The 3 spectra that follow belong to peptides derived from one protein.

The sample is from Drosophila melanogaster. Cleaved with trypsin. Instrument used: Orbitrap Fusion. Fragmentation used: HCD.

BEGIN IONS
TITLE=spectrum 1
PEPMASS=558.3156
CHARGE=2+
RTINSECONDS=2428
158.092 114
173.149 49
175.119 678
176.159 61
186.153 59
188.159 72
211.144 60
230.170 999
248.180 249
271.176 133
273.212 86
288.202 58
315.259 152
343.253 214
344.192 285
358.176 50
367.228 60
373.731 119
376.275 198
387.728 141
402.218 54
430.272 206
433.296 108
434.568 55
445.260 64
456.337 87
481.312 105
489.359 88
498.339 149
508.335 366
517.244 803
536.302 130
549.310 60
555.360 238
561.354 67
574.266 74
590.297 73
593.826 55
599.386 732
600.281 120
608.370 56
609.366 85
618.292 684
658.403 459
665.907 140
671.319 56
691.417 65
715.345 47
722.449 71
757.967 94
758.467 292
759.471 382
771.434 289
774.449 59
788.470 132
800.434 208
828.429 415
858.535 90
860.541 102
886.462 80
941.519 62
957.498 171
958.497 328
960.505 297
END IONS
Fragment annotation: 175.119 [y1 +R], 288.202 [y2 +L], 498.339 [y4 +PL], 599.386 [y5 +T], 771.434 [y7 +GD], 402.218 [b2 +[TMT6plex]-DG], 517.244 [b3 +D], 618.292 [b4 +T], 715.345 [b5 +P], 828.429 [b6 +L], 941.519 [b7 +L], 158.092 [y1-NH3], 271.176 [y2-NH3], 481.312 [y4-NH3], 600.281 [b4-H2O], 590.297 [a4], 800.434 [a6], 549.310 [parent-H2O^2+], 230.170 [intact tag]
Proposed peptide: [TMT6plex]-DGDTPLLR (confidence 99%)

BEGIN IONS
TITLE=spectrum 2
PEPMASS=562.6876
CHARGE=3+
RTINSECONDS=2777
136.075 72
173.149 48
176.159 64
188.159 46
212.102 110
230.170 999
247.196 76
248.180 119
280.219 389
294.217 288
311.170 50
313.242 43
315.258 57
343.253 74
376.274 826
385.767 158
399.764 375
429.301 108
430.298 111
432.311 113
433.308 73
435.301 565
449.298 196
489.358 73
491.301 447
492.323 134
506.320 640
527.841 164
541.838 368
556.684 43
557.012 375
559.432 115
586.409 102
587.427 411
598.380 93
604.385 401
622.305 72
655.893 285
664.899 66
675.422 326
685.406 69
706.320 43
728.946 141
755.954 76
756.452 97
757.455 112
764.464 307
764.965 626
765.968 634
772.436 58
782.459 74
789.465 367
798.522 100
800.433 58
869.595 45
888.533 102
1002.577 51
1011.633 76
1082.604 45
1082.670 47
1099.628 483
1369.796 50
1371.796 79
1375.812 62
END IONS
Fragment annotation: 376.274 [y1 +K[TMT6plex]], 491.301 [y2 +D], 604.385 [y3 +L], 675.422 [y4 +A], 789.465 [y5 +N], 888.533 [y6 +V], 1002.577 [y7 +N], 1099.628 [y8 +P], 587.427 [b1 +[TMT6plex]-K[TMT6plex]], 294.217 [b1^2+], 798.522 [b3 +PN], 399.764 [b3^2+], 449.298 [b4^2+ +V], 1011.633 [b5 +N], 506.320 [b5^2+], 1082.670 [b6 +A], 541.838 [b6^2+], 598.380 [b7^2+ +L], 655.893 [b8^2+ +D], 772.436 [y5-NH3], 1082.604 [y8-NH3], 559.432 [a1], 556.684 [parent-H2O^3+], 557.012 [parent-NH3^3+], 212.102 [int PN], 311.170 [int PNV], 230.170 [intact tag]
Proposed peptide: [TMT6plex]-K[TMT6plex]PNVNALDK[TMT6plex] (confidence 99%)

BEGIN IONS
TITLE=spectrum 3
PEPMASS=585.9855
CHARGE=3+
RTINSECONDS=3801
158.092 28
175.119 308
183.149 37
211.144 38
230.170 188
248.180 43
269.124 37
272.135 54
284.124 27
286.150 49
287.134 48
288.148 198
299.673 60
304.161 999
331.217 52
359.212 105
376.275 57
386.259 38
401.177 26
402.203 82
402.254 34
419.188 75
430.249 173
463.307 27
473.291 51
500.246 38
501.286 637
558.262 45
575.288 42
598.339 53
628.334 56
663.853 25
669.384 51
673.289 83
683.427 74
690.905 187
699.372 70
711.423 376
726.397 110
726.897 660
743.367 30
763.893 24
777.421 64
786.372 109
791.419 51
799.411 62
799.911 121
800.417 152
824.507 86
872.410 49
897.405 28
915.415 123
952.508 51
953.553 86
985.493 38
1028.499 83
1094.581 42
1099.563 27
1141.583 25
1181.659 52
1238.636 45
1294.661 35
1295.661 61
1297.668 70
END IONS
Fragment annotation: 175.119 [y1 +R], 304.161 [y2 +E], 419.188 [y3 +D], 575.288 [y4 +R], 288.148 [y4^2+], 402.203 [y6^2+ +LD], 628.334 [y10^2+], 663.853 [y11^2+ +A], 699.372 [y12^2+ +A], 359.212 [b1 +[TMT6plex]-E], 430.249 [b2 +A], 501.286 [b3 +A], 598.339 [b4 +P], 711.423 [b5 +L], 824.507 [b6 +L], 953.553 [b7 +E], 1181.659 [b9 +LD], 669.384 [b10^2+ +R], 726.897 [b11^2+ +D], 791.419 [b12^2+ +E], 158.092 [y1-NH3], 286.150 [y2-H2O], 287.134 [y2-NH3], 401.177 [y3-H2O], 558.262 [y4-NH3], 673.289 [y5-NH3], 786.372 [y6-NH3], 915.415 [y7-NH3], 1028.499 [y8-NH3], 1141.583 [y9-NH3], 1238.636 [y10-NH3], 331.217 [a1], 402.254 [a2], 473.291 [a3], 683.427 [a5], 183.149 [int PL-CO], 211.144 [int PL], 272.135 [int DR], 500.246 [int LDRD], 230.170 [intact tag]
Proposed peptide: [TMT6plex]-EAAPLLELDRDER (confidence 99%)

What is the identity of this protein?
Ankyrin repeat-rich membrane spanning, isoform P (Arms, Q9W2I0).